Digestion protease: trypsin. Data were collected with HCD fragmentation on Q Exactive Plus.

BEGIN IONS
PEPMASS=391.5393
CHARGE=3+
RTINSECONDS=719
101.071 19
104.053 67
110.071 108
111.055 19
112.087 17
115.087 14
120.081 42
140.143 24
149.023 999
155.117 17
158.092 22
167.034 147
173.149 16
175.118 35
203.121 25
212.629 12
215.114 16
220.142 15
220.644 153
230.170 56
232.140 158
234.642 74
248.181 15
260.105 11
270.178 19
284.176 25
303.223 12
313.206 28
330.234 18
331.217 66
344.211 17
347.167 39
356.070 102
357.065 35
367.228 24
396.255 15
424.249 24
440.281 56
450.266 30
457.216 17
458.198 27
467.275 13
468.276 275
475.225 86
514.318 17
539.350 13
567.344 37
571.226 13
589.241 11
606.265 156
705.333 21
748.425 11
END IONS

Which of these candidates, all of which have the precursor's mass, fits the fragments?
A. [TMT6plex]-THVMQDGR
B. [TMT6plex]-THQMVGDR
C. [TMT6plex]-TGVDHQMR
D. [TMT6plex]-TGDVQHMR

[TMT6plex]-THVMQDGR, listed as A. b and y ions matched in the spectrum: 11 for A, 6 for B, 2 for C and 2 for D.

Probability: 99%
Interpreted peaks: 175.118 (y1) | 232.140 (y2) | 347.167 (y3) | 475.225 (y4) | 606.265 (y5) | 705.333 (y6) | 331.217 (b1) | 468.276 (b2) | 234.642 (b2²⁺) | 567.344 (b3) | 284.176 (b3²⁺) | 158.092 (y1-NH3) | 215.114 (y2-NH3) | 457.216 (y4-H2O) | 458.198 (y4-NH3) | 589.241 (y5-NH3) | 450.266 (b2-H2O) | 303.223 (a1) | 440.281 (a2) | 539.350 (a3) | 260.105 (int(MQ)) | 101.071 (Q immonium) | 104.053 (M immonium) | 110.071 (H immonium) | 112.087 (R-NH3 immonium) | 230.170 (cleaved tag)